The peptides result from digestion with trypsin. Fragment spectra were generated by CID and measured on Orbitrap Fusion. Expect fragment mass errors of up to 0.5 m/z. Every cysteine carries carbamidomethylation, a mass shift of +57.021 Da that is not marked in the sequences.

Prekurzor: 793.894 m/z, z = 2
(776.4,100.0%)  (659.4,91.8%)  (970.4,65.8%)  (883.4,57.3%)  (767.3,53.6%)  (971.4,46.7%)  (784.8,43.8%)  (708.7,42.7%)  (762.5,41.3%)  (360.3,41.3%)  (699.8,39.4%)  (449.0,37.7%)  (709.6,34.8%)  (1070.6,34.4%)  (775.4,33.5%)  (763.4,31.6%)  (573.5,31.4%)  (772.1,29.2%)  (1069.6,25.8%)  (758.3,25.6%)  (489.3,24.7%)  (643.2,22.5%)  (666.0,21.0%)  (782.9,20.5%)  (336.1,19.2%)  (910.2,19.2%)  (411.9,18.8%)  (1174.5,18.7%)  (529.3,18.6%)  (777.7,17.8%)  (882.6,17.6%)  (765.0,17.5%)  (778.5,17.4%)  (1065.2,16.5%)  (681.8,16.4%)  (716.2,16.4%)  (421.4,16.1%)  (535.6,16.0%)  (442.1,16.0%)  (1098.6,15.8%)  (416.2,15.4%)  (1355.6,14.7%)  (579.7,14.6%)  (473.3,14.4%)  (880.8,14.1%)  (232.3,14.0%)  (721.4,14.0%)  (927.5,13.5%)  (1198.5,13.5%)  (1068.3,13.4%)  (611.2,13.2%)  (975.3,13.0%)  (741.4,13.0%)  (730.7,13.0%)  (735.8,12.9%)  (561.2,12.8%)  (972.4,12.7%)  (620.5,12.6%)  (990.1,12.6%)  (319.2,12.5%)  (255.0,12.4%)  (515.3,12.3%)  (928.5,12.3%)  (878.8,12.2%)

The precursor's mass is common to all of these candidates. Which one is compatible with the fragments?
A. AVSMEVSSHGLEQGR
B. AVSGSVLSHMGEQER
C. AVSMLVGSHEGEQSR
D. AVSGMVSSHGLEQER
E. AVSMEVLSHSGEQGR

A. Looking at matched b and y ions, we get 15 for A, 3 for B, 7 for C, 3 for D and 12 for E.

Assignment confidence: confident
Identified fragments: y2 (232.3) | y3 (360.3) | y4 (489.3) | y6 (659.4) | y8 (883.4) | y9 (970.4) | y10 (1069.6) | y10++ (535.6) | y11 (1198.5) | y13++ (708.7) | y14++ (758.3) | b11 (1098.6) | b13 (1355.6) | prec-H2O++ (784.8) | y9 iso1 (971.4)